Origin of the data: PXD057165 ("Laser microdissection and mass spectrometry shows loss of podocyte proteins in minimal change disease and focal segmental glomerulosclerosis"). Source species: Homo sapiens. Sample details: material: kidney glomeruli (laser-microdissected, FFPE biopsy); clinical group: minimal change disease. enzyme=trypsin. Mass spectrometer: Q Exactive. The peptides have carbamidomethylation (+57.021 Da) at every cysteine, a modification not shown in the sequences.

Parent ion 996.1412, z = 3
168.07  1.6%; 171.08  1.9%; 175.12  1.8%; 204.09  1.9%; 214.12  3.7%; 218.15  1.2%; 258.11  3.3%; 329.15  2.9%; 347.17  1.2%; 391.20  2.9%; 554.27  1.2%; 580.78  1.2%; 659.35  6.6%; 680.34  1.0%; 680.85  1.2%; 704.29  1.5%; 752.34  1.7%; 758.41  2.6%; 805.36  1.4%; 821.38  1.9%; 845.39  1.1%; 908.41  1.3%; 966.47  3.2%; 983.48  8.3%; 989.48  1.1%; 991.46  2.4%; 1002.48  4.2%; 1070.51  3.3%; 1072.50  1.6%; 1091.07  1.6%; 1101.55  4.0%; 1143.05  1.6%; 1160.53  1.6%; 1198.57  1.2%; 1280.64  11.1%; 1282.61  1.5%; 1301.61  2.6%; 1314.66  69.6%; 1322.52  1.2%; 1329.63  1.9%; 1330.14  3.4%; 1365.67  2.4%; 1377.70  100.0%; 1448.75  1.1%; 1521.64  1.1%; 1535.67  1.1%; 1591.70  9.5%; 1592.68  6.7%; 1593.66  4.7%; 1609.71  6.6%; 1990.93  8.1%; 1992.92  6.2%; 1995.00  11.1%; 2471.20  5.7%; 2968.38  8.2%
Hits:
* QEASTGQSPEDHASLAPPLSPDHSSLEAK, very likely, 90%
Modified residues: none; Formula: C125H196N36O49; Calculated mass: 2985.3952 Da; Cleavages seen: 9 of 28; Neutral mass: 2985.402 Da; Order not fixed by the main ion series: Q1-E2, S4-Q7, S8-L15, P18-L19, P21-E27, A28-K29
Assignments: [(218.15, "y2"), (258.11, "b2"), (329.15, "b3"), (680.34, "y13-H2O++"), (680.85, "y13-NH3++"), (704.29, "b14-H2O++"), (805.36, "b16++"), (966.47, "y9-NH3"), (983.48, "y9"), (1002.48, "b20++"), (1070.51, "y10"), (1143.05, "y22++"), (1198.57, "y23-NH3++"), (1280.64, "y12"), (1329.63, "y26++"), (1377.70, "y13"), (1448.75, "y14"), (1521.64, "b15-NH3"), (1591.70, "b16-H2O"), (1592.68, "b16-NH3"), (1609.71, "b16")]